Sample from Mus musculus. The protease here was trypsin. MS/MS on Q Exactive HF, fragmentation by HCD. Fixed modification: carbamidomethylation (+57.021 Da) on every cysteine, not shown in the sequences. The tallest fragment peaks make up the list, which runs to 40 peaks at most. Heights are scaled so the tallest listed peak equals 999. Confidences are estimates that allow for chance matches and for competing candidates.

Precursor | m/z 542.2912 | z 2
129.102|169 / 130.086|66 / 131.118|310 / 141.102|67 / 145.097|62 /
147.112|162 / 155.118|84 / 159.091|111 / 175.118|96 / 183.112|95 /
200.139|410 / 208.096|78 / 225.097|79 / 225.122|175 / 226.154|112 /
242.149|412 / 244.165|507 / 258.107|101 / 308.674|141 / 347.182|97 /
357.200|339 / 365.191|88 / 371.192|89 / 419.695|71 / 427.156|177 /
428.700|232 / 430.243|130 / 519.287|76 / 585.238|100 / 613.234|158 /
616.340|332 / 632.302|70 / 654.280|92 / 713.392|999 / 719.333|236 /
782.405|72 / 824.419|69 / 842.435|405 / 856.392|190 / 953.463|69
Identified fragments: 713.392: y7, 242.149: b2, 842.435: y8, 357.200: y7(2+), 616.340: y6, 225.122: b2-NH3, 308.674: y6(2+), 430.243: y4-H2O, 258.107: internal QE, 175.118: y1, 371.192: b3, 519.287: y5, 824.419: y8-H2O, 953.463: y9-NH3
Top candidate: LQEPPASSVR (confident)
Elemental formula: C46H78N14O16 | Calculated monoisotopic mass: 1082.5720 Da | Precursor error: -3.8 ppm | Bond coverage: 5 of 9 | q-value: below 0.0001 | Protein match: Cleavage and polyadenylation specificity factor subunit 1 (Cpsf1, Q9EPU4) | Organism: Mus musculus | Order not shown by the fragments: L1-Q2, A6-V9
Likely interfering peptide: NIHSSDWPK, 2+, precursor 542.26. Ions: 147.112: y1, 244.165: y2, 365.191: b3, 632.302: y5, 654.280: b6, 719.333: y6, 856.392: y7